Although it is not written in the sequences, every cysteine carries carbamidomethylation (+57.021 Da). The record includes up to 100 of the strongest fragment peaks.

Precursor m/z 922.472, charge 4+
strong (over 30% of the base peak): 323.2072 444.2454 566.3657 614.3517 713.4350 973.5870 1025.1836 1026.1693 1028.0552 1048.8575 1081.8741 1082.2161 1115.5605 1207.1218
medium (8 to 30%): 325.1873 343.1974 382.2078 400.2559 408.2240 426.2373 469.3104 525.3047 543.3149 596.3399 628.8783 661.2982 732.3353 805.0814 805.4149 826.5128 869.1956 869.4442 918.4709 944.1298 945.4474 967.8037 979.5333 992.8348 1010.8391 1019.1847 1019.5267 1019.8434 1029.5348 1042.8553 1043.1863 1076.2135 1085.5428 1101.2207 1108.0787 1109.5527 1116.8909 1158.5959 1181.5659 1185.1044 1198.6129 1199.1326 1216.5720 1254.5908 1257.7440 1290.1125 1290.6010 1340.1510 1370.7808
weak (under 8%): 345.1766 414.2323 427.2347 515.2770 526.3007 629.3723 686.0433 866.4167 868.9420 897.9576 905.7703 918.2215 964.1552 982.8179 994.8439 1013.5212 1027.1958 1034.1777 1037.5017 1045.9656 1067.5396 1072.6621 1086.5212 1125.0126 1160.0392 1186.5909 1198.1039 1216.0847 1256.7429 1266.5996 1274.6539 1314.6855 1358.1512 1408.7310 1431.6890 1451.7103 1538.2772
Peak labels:
y4: 469.3104
y5 +P: 566.3657
y6 +F: 713.4350
y7 +I: 826.5128
y8 +F: 973.5870
y9 +V: 1072.6621
y11 +PS: 1256.7429
y11++: 628.8783
y13 +GG: 1370.7808
y18++: 979.5333
y19++ +P: 1028.0552
y20++ +C: 1108.0787
y21++ +T: 1158.5959
y22++ +P: 1207.1218
y22+++: 805.0814
y24++ +SK: 1314.6855
y27+++ +STC: 992.8348
y28+++ +P: 1025.1836
y29+++ +A: 1048.8575
y30+++ +V: 1081.8741
y31+++ +T: 1115.5605
b3 +VDK: 343.1974
b4 +T: 444.2454
b5 +V: 543.3149
b6 +A: 614.3517
b12: 1274.6539
b19++: 1045.9656
b23++: 1216.0847
y19-NH3++: 1019.5267
y22-H2O++: 1198.1039
y22-NH3++: 1198.6129
b3-H2O: 325.1873
b4-H2O: 426.2373
b5-H2O: 525.3047
b6-H2O: 596.3399
prec-NH3++++: 918.2215
int(PPK): 323.2072
int(DKT): 345.1766
int(KTVA): 400.2559
int(SKPT): 414.2323
int(PSTCSK): 661.2982
y22+++ isotope: 805.4149
prec-NH3++++ isotope: 918.4709
y30+++ isotope: 1082.2161
y11 isotope: 1257.7440
Rank 1: VDKTVAPSTCSKPTCPPPELLGGPSVFIFPPKPK plus a calcium ion in place of two protons (+37.947 Da), site not determined
Probability: 0.90
Precursor neutral mass: 3685.859 Da

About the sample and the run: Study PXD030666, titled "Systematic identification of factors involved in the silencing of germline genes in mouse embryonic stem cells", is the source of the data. Organism(s): Mus musculus. The study seeks factors that silence germline genes in mouse embryonic stem cells, using a genome-wide CRISPR knockout screen with a Dazl-GFP reporter. For proteomics, endogenous USP7 was immunoprecipitated from wild-type and Usp7-knockout embryonic stem cells in three independent experiments. The knockout cells serve as the negative control for identifying USP7 interactors. Lysis in Tris/NaCl/Triton buffer with sonication; anti-USP7 immunoprecipitation on Protein A/G magnetic beads; SDS elution; trypsin digestion; nanoLC-MS/MS on EASY-nLC 1000 coupled to a Q Exactive Plus. Conditions of this sample: material: embryonic stem cells; genotype: Usp7 knockout; treatment: anti-USP7 immunoprecipitation; extract: USP7 immunoprecipitate. Proteins were proteolysed with trypsin. The data come from Q Exactive Plus.